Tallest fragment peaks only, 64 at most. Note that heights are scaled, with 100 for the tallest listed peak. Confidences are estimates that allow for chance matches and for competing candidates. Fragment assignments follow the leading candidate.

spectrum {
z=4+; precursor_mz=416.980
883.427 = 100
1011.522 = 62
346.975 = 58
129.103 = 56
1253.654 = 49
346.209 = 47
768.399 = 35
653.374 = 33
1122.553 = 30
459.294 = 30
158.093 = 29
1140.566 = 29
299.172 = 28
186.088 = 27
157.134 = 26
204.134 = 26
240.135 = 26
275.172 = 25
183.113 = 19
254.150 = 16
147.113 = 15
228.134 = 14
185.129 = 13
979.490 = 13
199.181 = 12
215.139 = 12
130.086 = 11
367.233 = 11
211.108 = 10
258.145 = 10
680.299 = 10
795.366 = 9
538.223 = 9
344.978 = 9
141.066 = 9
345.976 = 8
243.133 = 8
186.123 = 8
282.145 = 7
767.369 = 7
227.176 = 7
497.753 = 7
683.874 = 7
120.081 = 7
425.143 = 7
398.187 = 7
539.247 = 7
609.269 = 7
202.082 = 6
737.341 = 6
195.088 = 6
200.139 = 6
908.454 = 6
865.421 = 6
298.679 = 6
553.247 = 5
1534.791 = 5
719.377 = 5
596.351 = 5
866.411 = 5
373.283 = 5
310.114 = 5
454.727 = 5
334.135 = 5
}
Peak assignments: 147.11: y1, 204.13: y2, 275.17: y3, 346.21: y4, 459.29: y5, 596.35: y6, 298.68: y6++, 653.37: y7, 768.40: y8, 883.43: y9, 1011.52: y10, 1140.57: y11, 1253.65: y12, 683.87: y13++, 228.13: b2, 299.17: b3, 129.10: y1-H2O, 130.09: y1-NH3, 186.12: y2-H2O, 258.15: y3-NH3, 865.42: y9-H2O, 497.75: y10-NH3++, 1122.55: y11-H2O, 1534.79: y15-NH3, 211.11: b2-NH3, 282.15: b3-NH3, 200.14: a2, 157.13: AI-CO internal, 158.09: NA-CO internal, 185.13: AI internal, 186.09: NA internal, 195.09: GH internal, 199.18: II-CO internal, 215.14: IE-CO internal, 227.18: II internal, 243.13: IE internal, 310.11: DGH internal, 425.14: N(deam)DGH internal
ID: LNAIIEKN(deam)DGHIAAGK
Match probability: 0.99
Could also be: none in contention
PTMs: deamidation on N8
Formula: C72H121N21O24
Theoretical neutral mass: 1663.8893 Da
Explained intensity: 74%
Backbone bonds with an ion: 14 of 15
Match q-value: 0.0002
Protein: glutathione transferase (LOC113497263, A0A7E5VWQ0)
Residues: 134-149
Taxon: Trichoplusia ni

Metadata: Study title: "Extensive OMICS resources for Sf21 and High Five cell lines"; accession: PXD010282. Organisms in this study: Spodoptera frugiperda and Trichoplusia ni. Experimental condition: strain: High Five; material: cells; extract: tryptic peptides, high pH reversed-phase prefractionated; method: MaxQuant Andromeda peak list, HCD FTMS. Enzyme used for proteolysis: trypsin. The peak lists were processed by MaxQuant, which moves fragments of known charge to their 1+ m/z.